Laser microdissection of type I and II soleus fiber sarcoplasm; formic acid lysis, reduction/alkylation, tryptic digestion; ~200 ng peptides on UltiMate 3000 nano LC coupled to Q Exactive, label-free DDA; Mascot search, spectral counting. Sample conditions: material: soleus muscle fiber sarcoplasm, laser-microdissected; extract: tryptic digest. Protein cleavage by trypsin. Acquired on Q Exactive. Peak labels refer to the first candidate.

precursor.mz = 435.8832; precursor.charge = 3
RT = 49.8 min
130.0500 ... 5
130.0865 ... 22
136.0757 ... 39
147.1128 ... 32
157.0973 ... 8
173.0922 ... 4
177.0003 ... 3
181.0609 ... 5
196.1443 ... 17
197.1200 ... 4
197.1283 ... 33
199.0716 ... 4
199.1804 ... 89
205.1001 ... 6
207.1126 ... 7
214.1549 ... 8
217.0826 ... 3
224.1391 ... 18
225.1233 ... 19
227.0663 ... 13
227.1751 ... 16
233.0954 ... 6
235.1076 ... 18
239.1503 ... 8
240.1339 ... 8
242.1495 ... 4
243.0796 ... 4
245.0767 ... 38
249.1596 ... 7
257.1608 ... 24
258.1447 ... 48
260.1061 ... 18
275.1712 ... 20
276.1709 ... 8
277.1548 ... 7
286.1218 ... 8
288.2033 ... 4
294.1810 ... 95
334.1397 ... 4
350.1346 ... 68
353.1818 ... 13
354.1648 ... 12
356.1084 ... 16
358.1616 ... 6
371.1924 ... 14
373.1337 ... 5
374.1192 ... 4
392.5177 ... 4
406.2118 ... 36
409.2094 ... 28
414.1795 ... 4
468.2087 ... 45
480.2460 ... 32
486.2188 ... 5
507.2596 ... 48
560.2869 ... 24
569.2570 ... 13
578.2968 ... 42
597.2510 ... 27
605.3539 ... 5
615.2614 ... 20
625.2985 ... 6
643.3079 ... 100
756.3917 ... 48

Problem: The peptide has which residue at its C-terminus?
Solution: K, that is, lysine.

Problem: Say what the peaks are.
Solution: y1-NH3 at 130.0865, y1 at 147.1128, a2 at 214.1549, b2-H2O at 224.1391, b2-NH3 at 225.1233, b2 at 242.1495, y2-H2O at 257.1608, y2-NH3 at 258.1447, y2 at 275.1712, b3-H2O at 353.1818, b3-NH3 at 354.1648, int(EDE-H2O) at 356.1084, int(LED) at 358.1616, b3 at 371.1924, int(EDE) at 374.1192, y3 at 406.2118, b4-H2O at 468.2087, b4 at 486.2188, y4 at 507.2596, y5-H2O at 560.2869, y5 at 578.2968, b5-H2O at 597.2510, b5 at 615.2614

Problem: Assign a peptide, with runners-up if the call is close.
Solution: QLEDELATMQK (confidence 99%)
Another precursor seems to contribute: ILYADFK (2+, m/z 435.24): b2 at 227.1751, y2 at 294.1810, y3 at 409.2094, y4 at 480.2460, y5 at 643.3079, y6 at 756.3917